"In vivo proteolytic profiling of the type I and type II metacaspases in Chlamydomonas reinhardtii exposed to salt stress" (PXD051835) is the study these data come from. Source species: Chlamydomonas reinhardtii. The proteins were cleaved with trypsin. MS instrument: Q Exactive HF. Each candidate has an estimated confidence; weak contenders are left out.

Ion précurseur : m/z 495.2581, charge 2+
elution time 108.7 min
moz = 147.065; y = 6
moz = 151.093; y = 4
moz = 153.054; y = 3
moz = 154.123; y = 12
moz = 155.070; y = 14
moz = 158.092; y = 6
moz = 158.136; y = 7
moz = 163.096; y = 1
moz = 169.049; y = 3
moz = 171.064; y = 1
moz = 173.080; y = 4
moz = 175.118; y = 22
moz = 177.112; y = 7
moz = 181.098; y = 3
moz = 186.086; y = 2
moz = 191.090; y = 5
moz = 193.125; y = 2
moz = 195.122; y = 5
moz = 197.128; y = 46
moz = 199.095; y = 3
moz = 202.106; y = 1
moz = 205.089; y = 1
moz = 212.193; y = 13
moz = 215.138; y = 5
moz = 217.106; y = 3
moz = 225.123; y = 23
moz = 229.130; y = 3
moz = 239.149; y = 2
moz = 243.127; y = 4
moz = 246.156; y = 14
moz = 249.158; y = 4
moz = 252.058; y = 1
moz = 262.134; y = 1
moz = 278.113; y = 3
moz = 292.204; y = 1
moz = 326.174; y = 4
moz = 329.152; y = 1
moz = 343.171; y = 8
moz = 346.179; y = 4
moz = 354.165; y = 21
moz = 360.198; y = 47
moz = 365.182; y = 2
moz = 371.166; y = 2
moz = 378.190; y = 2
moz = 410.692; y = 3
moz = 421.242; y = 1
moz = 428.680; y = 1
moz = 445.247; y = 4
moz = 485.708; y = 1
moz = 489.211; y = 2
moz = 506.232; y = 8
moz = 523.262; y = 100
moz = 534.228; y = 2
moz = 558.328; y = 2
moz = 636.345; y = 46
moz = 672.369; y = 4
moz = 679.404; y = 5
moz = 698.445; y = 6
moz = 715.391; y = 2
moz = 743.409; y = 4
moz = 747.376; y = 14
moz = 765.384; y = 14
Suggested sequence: [Gln->pyro-Glu]-QLELYNAR
Assignment confidence: 0.99
Modifications: cyclisation to pyroglutamate on the N-terminus
Molecular formula: C44H68N12O14
Monoisotopic mass: 988.4978 Da
Error: +3.9 ppm
Matched intensity: 69%
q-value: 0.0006
Annotation:
moz = 147.065; y = 6; annotation = ?
moz = 151.093; y = 4; annotation = ?
moz = 153.054; y = 3; annotation = ?
moz = 154.123; y = 12; annotation = ?
moz = 155.070; y = 14; annotation = ?
moz = 158.092; y = 6; annotation = y_1-17
moz = 158.136; y = 7; annotation = ?
moz = 163.096; y = 1; annotation = ?
moz = 169.049; y = 3; annotation = ?
moz = 171.064; y = 1; annotation = ?
moz = 173.080; y = 4; annotation = ?
moz = 175.118; y = 22; annotation = y_1
moz = 177.112; y = 7; annotation = ?
moz = 181.098; y = 3; annotation = ?
moz = 186.086; y = 2; annotation = int(NA)
moz = 191.090; y = 5; annotation = ?
moz = 193.125; y = 2; annotation = ?
moz = 195.122; y = 5; annotation = ?
moz = 197.128; y = 46; annotation = a_2
moz = 199.095; y = 3; annotation = ?
moz = 202.106; y = 1; annotation = ?
moz = 205.089; y = 1; annotation = ?
moz = 212.193; y = 13; annotation = ?
moz = 215.138; y = 5; annotation = ?
moz = 217.106; y = 3; annotation = ?
moz = 225.123; y = 23; annotation = b_2
moz = 229.130; y = 3; annotation = y_2-17
moz = 239.149; y = 2; annotation = ?
moz = 243.127; y = 4; annotation = ?
moz = 246.156; y = 14; annotation = y_2
moz = 249.158; y = 4; annotation = ?
moz = 252.058; y = 1; annotation = ?
moz = 262.134; y = 1; annotation = y_4^2+
moz = 278.113; y = 3; annotation = int(YN)
moz = 292.204; y = 1; annotation = ?
moz = 326.174; y = 4; annotation = ?
moz = 329.152; y = 1; annotation = ?
moz = 343.171; y = 8; annotation = y_3-17
moz = 346.179; y = 4; annotation = ?
moz = 354.165; y = 21; annotation = b_3
moz = 360.198; y = 47; annotation = y_3
moz = 365.182; y = 2; annotation = ?
moz = 371.166; y = 2; annotation = ?
moz = 378.190; y = 2; annotation = ?
moz = 410.692; y = 3; annotation = ?
moz = 421.242; y = 1; annotation = ?
moz = 428.680; y = 1; annotation = ?
moz = 445.247; y = 4; annotation = ?
moz = 485.708; y = 1; annotation = ?
moz = 489.211; y = 2; annotation = ?
moz = 506.232; y = 8; annotation = y_4-17
moz = 523.262; y = 100; annotation = y_4
moz = 534.228; y = 2; annotation = ?
moz = 558.328; y = 2; annotation = ?
moz = 636.345; y = 46; annotation = y_5
moz = 672.369; y = 4; annotation = ?
moz = 679.404; y = 5; annotation = ?
moz = 698.445; y = 6; annotation = ?
moz = 715.391; y = 2; annotation = ?
moz = 743.409; y = 4; annotation = ?
moz = 747.376; y = 14; annotation = y_6-18
moz = 765.384; y = 14; annotation = y_6